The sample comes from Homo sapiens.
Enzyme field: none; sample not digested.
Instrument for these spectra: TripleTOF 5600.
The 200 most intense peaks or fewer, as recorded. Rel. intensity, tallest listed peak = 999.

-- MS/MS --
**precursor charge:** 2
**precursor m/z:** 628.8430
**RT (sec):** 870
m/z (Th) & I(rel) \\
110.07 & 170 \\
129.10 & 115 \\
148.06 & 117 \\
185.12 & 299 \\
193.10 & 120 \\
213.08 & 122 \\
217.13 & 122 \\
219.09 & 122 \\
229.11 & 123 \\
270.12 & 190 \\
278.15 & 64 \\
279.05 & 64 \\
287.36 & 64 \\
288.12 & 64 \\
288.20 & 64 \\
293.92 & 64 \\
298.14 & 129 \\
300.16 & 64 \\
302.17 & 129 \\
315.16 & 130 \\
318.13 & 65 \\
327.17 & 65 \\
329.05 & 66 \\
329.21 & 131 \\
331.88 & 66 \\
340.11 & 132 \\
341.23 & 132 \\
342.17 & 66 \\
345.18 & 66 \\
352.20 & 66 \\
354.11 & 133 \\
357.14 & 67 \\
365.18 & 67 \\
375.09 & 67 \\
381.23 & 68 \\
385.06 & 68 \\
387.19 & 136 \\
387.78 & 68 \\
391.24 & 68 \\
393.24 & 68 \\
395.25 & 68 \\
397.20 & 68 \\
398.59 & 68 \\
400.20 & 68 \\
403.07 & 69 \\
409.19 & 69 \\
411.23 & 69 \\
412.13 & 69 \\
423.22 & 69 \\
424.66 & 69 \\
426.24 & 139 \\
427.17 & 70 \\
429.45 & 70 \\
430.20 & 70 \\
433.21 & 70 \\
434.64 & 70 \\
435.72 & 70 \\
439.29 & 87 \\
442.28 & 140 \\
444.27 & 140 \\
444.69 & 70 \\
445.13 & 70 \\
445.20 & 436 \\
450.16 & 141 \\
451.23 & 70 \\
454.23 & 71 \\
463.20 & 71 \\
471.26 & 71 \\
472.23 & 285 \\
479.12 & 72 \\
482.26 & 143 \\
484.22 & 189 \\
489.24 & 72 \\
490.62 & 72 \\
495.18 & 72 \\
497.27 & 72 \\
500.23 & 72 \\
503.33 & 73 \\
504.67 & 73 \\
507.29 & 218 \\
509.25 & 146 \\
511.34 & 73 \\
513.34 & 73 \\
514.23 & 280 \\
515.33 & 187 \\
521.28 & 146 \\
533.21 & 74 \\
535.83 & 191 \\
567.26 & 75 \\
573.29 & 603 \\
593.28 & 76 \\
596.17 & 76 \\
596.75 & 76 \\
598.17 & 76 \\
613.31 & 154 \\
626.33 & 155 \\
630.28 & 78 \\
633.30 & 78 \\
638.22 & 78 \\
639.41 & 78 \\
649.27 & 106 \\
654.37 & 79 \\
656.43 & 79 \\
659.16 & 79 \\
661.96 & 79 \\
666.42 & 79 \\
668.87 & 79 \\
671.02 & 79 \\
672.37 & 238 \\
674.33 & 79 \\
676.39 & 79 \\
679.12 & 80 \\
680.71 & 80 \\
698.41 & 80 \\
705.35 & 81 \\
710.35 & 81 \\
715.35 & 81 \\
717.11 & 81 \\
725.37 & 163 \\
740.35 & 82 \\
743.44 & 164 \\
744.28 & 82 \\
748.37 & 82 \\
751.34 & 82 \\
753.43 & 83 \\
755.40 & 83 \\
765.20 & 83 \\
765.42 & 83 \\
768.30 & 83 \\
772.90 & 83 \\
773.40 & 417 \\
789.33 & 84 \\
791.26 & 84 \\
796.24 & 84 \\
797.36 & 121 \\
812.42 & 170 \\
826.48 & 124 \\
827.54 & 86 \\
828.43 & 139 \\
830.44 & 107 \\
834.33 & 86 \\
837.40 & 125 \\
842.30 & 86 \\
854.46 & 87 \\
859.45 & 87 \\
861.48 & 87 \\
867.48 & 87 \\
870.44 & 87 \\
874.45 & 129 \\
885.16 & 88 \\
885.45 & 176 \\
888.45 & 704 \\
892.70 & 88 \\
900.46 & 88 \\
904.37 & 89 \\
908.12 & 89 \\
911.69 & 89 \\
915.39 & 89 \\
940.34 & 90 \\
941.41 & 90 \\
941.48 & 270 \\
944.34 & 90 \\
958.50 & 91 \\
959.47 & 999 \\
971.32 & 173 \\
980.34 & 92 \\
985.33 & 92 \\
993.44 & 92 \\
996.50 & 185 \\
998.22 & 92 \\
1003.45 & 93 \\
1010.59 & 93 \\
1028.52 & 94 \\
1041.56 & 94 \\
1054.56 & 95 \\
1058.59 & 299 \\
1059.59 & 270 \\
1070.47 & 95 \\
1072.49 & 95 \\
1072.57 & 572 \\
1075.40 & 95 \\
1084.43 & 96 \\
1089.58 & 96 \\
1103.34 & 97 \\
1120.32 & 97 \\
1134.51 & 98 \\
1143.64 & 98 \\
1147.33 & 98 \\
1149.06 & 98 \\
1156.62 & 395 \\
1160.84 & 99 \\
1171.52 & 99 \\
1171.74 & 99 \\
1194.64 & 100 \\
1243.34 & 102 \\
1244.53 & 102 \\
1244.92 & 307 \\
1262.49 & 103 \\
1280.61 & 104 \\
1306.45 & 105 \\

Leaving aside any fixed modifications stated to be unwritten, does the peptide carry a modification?
None.

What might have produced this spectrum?
IAIADTVKPEAE 0.99

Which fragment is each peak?
148.06,y1
185.12,b2
219.09,y2
288.12,int(ADT)
298.14,int(PEA)
387.19,y7^2
426.24,int(KPEA)
427.17,y4-H2O
435.72,y8-H2O^2
445.20,y4
573.29,y5
654.37,y6-H2O
672.37,y6
755.40,y7-H2O
773.40,y7
870.44,y8-H2O
888.45,y8
941.48,y9-H2O
959.47,y9
1054.56,y10-H2O
1072.57,y10

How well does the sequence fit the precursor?
The theoretical value, m/z 628.8403, yields a relative error of +4.3 ppm.

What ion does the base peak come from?
The ion observed at m/z 959.47 is y9. It represents the last 9 residues (ADTVKPEAE), charge 1+.

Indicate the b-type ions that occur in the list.
b2.